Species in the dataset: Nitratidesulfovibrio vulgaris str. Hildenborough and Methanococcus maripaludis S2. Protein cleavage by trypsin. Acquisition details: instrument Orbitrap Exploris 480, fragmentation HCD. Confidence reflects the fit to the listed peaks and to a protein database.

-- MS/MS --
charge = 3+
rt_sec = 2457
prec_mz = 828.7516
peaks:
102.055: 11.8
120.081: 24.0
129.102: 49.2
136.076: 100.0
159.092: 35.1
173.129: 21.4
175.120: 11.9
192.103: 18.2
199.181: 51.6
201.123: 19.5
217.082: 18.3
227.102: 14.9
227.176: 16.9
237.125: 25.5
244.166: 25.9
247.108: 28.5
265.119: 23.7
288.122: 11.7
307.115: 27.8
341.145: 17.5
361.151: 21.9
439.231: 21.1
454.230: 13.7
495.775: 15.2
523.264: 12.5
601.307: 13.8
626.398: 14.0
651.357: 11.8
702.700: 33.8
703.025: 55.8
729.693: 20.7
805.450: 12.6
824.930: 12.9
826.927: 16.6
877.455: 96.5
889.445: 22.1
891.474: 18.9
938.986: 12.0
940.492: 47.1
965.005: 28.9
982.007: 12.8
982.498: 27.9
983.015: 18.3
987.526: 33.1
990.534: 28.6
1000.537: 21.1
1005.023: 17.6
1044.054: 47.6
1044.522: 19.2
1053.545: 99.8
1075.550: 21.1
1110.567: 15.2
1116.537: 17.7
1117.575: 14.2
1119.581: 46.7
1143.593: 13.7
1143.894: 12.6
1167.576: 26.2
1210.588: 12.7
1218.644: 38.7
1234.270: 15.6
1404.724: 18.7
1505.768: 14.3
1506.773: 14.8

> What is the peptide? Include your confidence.
YTNPEGGLFTWVELPEKYNAR [almost certain, 99%]

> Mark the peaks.
* 102.055 = immonium E
* 120.081 = immonium F
* 136.076 = immonium Y
* 159.092 = immonium W
* 175.120 = y1
* 227.102 = PE internal
* 237.125 = a2
* 247.108 = b2-H2O
* 265.119 = b2
* 341.145 = NPE internal
* 361.151 = b3-H2O
* 439.231 = y7++
* 454.230 = PEGGL internal
* 495.775 = y8++
* 523.264 = y4
* 601.307 = y10-NH3++
* 651.357 = y5
* 702.700 = y18+++
* 826.927 = y13++
* 877.455 = y7
* 940.492 = y16++
* 990.534 = y8
* 1005.023 = y17++
* 1044.522 = y18-H2O++
* 1053.545 = y18++
* 1110.567 = y19++
* 1119.581 = y9
* 1218.644 = y10
* 1404.724 = y11
* 1505.768 = y12
* 1506.773 = y12 isotope